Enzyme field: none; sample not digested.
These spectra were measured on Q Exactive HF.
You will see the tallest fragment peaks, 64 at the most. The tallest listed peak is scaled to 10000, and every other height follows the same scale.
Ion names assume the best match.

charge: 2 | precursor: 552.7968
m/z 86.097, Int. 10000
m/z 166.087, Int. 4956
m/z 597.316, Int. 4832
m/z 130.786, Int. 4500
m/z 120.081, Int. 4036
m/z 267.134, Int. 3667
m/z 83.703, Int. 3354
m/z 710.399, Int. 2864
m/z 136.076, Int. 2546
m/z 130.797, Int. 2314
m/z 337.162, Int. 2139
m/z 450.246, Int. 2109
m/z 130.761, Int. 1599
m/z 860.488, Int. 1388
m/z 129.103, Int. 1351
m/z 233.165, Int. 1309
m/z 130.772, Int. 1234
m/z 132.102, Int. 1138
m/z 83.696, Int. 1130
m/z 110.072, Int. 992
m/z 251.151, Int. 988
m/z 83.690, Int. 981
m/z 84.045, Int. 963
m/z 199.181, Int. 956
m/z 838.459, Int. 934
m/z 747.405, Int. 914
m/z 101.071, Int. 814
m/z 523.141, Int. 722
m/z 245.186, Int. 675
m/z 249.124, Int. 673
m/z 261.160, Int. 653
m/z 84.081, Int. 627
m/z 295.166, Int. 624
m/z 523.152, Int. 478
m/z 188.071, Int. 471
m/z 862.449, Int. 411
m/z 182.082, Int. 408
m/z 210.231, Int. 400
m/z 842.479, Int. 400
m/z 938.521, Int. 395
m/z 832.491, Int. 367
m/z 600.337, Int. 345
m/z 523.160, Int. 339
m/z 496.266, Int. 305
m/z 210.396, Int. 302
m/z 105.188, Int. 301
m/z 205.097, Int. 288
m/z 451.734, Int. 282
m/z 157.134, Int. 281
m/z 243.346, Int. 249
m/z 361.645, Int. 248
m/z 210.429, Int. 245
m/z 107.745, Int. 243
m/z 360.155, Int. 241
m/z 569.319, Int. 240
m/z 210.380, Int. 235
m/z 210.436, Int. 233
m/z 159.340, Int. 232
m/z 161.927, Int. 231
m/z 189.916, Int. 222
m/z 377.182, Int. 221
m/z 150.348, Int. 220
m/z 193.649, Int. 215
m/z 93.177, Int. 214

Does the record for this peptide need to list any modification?
None.

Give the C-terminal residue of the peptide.
Phenylalanine, symbol F.

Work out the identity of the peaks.
166.087,y1 +F
267.134,y2 +T
337.162,b3 +AQH
450.246,b4 +L
597.316,b5 +F
710.399,b6 +I
838.459,b7 +Q
249.124,y2-H2O
377.182,y3-H2O
569.319,a5
233.165,LF-CO internal
251.151,HL internal
261.160,LF internal
84.045,Q-NH3 immonium
86.097,L/I immonium
101.071,Q immonium
110.072,H immonium
120.081,F immonium

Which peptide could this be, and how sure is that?
AQHLFIQTF (prob. 99%)